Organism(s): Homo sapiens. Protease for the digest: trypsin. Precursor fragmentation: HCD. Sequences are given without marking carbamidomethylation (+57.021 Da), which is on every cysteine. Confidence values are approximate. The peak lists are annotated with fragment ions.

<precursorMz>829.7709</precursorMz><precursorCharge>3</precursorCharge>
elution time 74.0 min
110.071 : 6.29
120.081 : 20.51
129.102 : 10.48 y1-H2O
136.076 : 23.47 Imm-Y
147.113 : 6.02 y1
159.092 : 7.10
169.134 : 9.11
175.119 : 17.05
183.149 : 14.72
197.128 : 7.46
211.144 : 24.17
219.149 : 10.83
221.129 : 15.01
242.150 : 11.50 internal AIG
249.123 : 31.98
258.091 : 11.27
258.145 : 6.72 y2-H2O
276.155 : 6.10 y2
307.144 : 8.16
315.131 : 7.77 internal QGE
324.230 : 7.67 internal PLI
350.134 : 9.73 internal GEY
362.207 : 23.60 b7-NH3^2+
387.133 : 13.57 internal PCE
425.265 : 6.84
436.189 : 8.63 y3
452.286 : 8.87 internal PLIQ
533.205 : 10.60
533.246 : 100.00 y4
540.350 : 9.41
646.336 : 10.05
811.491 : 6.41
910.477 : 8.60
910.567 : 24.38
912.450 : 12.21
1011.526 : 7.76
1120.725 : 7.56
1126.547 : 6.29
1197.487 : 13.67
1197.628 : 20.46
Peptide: ELQKAIGAVPLIQGEYMIPCEK
Match confidence: about even